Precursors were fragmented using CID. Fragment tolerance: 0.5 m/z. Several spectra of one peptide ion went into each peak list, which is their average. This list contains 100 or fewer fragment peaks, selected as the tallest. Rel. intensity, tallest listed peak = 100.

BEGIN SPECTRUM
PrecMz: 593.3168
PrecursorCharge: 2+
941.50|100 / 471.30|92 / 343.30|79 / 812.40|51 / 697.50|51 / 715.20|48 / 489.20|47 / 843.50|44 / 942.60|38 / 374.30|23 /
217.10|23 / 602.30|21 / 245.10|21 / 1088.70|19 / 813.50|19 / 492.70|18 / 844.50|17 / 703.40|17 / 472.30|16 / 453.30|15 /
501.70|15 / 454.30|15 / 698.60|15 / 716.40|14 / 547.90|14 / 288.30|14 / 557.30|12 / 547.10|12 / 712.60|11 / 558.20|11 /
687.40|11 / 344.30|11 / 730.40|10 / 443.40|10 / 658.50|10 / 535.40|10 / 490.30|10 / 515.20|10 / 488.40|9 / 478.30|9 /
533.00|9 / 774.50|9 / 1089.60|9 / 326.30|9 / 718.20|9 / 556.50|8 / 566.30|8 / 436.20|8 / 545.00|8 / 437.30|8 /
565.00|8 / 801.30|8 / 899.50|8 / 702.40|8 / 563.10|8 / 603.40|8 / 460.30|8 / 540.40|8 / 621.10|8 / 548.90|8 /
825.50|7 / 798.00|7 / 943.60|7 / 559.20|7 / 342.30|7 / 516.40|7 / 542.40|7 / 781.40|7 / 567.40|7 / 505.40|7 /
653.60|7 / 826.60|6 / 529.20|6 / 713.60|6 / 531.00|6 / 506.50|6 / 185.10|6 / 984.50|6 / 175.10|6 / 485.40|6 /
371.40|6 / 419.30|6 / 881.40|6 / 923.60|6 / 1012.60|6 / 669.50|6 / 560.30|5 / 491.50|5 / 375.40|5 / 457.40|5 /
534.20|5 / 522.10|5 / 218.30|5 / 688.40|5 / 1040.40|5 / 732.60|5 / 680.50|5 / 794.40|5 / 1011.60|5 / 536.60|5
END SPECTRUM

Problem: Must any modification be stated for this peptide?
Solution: No, there is none to report.

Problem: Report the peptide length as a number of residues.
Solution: 10 residues long.

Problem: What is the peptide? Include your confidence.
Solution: PFEDLIQPAR, probability 99%

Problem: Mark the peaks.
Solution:
941.50  y8
471.30  y4
343.30  y3
812.40  y7
697.50  y6
715.20  b6
489.20  b4
843.50  b7
942.60  y8 isotope
374.30  b3
217.10  a2
602.30  b5
245.10  b2
1088.70  y9
813.50  y7 isotope
844.50  b7 isotope
472.30  y4 isotope
453.30  y4-H2O
698.60  y6 isotope
490.30  b4 isotope
1089.60  y9 isotope
326.30  y3-NH3
545.00  y9 2+
603.40  b5 isotope
825.50  b7-H2O
175.10  y1
375.40  b3 isotope
680.50  y6-NH3
794.40  y7-H2O
1011.60  b9

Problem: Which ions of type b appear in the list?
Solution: b2, b3, b4, b5, b6, b7 and b9.

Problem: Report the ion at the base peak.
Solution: m/z 941.50 corresponds to y8, i.e. the last 8 residues (EDLIQPAR), charge 1+.

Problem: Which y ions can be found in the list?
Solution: y1, y3, y4, y6, y7, y8 and y9.

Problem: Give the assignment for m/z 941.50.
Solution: The ion observed at m/z 941.50 is y8. It represents the last 8 residues (EDLIQPAR), charge 1+.